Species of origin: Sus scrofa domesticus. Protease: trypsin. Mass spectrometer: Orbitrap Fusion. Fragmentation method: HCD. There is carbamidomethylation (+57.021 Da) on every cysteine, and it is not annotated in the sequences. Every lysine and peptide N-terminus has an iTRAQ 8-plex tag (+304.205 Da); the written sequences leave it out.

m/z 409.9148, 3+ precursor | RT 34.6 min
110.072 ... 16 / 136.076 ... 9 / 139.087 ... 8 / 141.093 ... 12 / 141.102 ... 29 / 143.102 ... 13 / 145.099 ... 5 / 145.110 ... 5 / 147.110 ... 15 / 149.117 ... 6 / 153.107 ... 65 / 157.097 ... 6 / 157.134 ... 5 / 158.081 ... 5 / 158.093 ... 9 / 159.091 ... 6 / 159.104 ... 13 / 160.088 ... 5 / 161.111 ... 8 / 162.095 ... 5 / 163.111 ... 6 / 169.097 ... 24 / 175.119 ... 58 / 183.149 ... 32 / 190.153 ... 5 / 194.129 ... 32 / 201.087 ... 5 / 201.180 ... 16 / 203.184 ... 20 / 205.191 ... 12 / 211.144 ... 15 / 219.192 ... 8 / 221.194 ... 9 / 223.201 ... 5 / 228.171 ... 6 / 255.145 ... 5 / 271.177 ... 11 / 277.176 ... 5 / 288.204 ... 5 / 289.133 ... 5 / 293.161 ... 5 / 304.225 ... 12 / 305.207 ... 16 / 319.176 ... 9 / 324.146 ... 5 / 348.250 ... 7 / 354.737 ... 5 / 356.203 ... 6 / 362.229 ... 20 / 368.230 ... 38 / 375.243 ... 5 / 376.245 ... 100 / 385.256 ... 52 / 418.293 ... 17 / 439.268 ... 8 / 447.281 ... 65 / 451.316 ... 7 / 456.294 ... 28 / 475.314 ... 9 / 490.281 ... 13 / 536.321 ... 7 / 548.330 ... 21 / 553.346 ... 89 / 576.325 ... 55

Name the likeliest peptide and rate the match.
AAEVPAPIR
Probability correct: 99%

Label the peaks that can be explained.
  141.102 internal PA-CO
  158.093 y1-NH3+
  169.097 internal PA
  175.119 y1+
  183.149 internal PI-CO
  201.087 internal AE
  211.144 internal PI
  271.177 y2-NH3+
  277.176 y5++
  288.204 y2+
  368.230 y3-NH3+
  385.256 y3+
  439.268 y4-NH3+
  456.294 y4+
  536.321 y5-NH3+
  548.330 a3+
  553.346 y5+
  576.325 b3+

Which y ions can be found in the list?
y1, y2, y3, y4 and y5.

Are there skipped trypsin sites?
The peptide contains none.

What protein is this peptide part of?
Titin (A0A480SN35), residues 22234 to 22242; the same sequence is also encoded elsewhere (other genes: 18).